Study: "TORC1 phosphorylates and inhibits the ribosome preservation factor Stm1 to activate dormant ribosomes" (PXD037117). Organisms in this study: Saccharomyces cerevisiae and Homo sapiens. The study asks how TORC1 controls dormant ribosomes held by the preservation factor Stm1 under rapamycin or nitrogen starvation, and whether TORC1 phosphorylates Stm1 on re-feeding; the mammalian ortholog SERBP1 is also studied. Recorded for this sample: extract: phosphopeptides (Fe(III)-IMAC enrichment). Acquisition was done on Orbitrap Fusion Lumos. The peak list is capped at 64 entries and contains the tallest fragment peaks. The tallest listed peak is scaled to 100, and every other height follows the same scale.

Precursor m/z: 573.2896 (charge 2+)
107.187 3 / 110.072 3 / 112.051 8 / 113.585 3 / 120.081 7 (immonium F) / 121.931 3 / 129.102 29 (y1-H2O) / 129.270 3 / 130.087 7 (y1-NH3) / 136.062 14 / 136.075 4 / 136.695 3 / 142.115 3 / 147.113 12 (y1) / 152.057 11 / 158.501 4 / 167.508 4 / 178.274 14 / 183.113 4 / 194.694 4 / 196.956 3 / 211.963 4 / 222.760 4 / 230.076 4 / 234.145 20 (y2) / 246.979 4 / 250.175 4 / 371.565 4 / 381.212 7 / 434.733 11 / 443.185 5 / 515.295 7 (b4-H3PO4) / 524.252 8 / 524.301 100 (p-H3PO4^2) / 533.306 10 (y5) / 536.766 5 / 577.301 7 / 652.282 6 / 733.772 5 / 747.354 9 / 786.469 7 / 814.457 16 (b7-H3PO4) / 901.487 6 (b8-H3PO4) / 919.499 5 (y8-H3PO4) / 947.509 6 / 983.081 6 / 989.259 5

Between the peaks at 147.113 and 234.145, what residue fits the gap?
Observed 87.032, residue mass 87.032, matched to serine (S).

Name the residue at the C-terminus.
Lysine (K)

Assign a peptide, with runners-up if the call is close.
KRT(+79.97)FLADSK, almost certain, 99%

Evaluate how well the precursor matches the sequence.
Expected m/z 573.2894; deviation +0.4 ppm.

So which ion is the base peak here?
Assignment for m/z 524.301: p-H3PO4^2, i.e. the whole peptide after loss of phosphoric acid.

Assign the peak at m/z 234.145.
Peak at m/z 234.145, assigned y2: the last 2 residues (SK), charge 1+.

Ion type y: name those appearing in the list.
y1, y2 and y5.